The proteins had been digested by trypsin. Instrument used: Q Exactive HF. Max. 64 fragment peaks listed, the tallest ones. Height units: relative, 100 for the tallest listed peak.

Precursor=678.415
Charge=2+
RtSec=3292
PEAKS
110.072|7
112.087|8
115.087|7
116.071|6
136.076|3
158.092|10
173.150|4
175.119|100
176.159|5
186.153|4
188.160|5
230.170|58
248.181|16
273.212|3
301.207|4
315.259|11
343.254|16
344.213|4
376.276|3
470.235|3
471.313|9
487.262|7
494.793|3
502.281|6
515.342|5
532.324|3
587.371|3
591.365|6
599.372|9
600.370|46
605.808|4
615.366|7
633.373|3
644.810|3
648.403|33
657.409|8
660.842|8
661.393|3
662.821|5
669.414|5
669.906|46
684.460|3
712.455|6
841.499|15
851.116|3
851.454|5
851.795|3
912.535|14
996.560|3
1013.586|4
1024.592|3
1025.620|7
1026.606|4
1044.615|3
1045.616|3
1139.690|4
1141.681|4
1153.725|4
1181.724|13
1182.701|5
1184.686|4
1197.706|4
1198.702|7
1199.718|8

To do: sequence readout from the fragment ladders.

Converting the precursor at m/z 678.415 (2+) to neutral mass gives 1354.815 Da.

The y ladder begins at 19.018 (water plus a proton) and is read from the C-terminus:
y1 175.119: +156.101 = R
y 515.342: +340.223 = residues left unassigned
y 1013.586: +498.244 = residues left unassigned
From the last y ion to the intact peptide (MH+): 342.24 = L/I with the terminal +229.16

Starting from a proton (1.007), the b series reads from the N-terminus:
b1 343.254: +342.247 = L/I with the terminal +229.16
b2 471.313: +128.059 = Q
b3 599.372: +128.059 = Q
b4 712.455: +113.083 = L/I
b5 841.499: +129.044 = E
b6 912.535: +71.036 = A
b7 1025.620: +113.085 = L/I
b8 1181.724: +156.104 = R
The gap from the last b ion to the whole peptide (MH+, less water) is 156.09, which corresponds to R

Answer: the peptide is [TMT6plex]-LQQLEALRR, with calculated mass 1354.825 Da. Note that the steps do not separate L from I.

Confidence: very high
Ions assigned:
112.087 immonium R-NH3
158.092 y1-NH3
175.119 y1
230.170 intact tag
315.259 a1
343.254 b1
471.313 b2
515.342 y4
591.365 b8++
599.372 b3
669.414 p-H2O++
669.906 p-NH3++
684.460 a4
712.455 b4
841.499 b5
912.535 b6
996.560 y8-NH3
1013.586 y8
1025.620 b7
1153.725 a8
1181.724 b8